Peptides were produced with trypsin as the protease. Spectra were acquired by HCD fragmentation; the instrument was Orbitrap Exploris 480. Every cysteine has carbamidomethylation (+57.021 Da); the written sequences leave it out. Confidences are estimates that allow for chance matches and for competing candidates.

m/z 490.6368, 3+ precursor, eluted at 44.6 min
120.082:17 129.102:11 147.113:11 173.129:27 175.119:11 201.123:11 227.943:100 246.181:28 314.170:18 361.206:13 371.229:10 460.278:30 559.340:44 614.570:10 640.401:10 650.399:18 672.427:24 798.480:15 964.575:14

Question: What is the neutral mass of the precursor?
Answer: 1468.889 Da, found by subtracting 1.00728 from the m/z and multiplying the difference by 3.

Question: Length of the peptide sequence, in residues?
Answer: The peptide has 14 residues.

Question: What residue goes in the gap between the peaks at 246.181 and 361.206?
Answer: Here the gap is 115.025, a match for aspartate (D) with its residue mass of 115.027.

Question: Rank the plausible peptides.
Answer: KIVEGLSALVVDVK (99%)

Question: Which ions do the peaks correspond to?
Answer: 129.102 = y1-H2O; 147.113 = y1; 173.129 = internal LS-CO; 201.123 = internal LS; 246.181 = y2; 314.170 = internal VVD; 361.206 = y3; 371.229 = internal SALV; 460.278 = y4; 559.340 = y5; 640.401 = b6; 672.427 = y6; 798.480 = b8

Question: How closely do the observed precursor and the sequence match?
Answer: We calculate m/z 490.6361, so the error is +1.4 ppm.

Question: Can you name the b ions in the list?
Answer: b6 and b8.

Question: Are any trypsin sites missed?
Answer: The peptide has 1, after K1.